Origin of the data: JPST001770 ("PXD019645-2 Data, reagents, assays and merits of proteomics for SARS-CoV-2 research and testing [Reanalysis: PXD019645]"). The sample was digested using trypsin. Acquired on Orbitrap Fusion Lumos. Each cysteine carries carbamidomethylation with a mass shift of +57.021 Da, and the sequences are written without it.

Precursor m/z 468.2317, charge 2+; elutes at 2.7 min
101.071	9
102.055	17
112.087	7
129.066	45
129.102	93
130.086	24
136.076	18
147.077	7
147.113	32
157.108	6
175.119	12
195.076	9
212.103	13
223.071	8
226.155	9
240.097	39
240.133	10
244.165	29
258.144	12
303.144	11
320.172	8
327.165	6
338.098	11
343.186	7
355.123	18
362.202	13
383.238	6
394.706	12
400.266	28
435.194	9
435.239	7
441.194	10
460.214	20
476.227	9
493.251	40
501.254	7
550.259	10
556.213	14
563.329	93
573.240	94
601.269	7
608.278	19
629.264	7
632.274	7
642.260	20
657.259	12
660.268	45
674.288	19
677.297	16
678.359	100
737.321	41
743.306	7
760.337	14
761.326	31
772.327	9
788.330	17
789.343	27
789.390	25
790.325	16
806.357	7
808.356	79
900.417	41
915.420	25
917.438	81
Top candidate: EQDYRPK
How sure: 99%
Calculated monoisotopic mass: 934.4508 Da
Error: -2.1 ppm
Matched intensity: 39%
Precursor neutral mass: 934.449 Da
Stretches of unproven order: E1-Q2
Labelled peaks: 147.113: y1, 244.165: y2, 400.266: y3, 563.329: y4, 678.359: y5, 129.102: y1-H2O, 130.086: y1-NH3, 226.155: y2-H2O, 383.238: y3-NH3, 789.390: y6-NH3, 394.706: y6-H2O^2, 240.097: b2-H2O, 355.123: b3-H2O, 674.288: b5-H2O, 772.327: b6-NH3, 102.055: a1, 101.071: immonium Q, 112.087: immonium R-NH3, 136.076: immonium Y
Looks chimeric with: KAEDFGNR [z=2] - 175.119: y1, 493.251: y4, 608.278: y5, 737.321: y6, 808.356: y7